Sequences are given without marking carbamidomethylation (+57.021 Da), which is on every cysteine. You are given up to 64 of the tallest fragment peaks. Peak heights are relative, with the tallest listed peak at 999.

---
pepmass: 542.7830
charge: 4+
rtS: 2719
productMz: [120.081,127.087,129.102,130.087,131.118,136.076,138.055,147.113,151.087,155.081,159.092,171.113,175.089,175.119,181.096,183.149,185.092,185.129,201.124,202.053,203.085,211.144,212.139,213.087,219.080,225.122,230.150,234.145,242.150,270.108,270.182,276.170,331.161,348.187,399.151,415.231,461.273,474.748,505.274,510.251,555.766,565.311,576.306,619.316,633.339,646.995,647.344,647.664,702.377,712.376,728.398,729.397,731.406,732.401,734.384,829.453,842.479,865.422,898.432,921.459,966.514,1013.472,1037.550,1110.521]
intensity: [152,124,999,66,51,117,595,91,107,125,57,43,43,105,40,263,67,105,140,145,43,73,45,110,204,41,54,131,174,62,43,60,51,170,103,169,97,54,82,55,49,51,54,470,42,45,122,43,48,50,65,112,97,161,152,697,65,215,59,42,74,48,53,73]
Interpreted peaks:
m/z 175.119: y1 +R
m/z 276.170: y2 +T
m/z 505.274: y4 +TQ
m/z 619.316: y5 +N
m/z 732.401: y6 +I
m/z 829.453: y7 +P
m/z 415.231: y7 2+
m/z 966.514: y8 +H
m/z 1037.550: y9 +A
m/z 633.339: y11 2+ +DI
m/z 576.306: y15 3+
m/z 921.459: y16 2+ +D
m/z 646.995: y17 3+ +P
m/z 230.150: b2 +KT
m/z 212.139: b2-H2O
m/z 270.108: internal-PDG
m/z 331.161: internal-TQT
m/z 399.151: internal-PDGE
m/z 120.081: imm(F)
Candidate: KTPDGEFKDIAHPINTQTR
Reliability: high, 99%
Modified residues: none | Elemental formula: C94H150N28O31 | Theoretical neutral mass: 2167.1022 Da | Precursor mass error: +0.3 ppm | Explained intensity: 31% | Bonds covered: 12 of 18 | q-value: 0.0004 | Stretches of unproven order: K1-T2, G5-K8, D9-I10, T16-Q17

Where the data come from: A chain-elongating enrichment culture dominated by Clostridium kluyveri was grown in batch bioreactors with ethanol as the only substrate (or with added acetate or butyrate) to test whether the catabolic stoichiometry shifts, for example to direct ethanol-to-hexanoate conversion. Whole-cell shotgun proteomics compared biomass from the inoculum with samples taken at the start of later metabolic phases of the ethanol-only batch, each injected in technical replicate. The peptides come from proteins digested with trypsin. Which instrument and fragmentation? Q Exactive and HCD.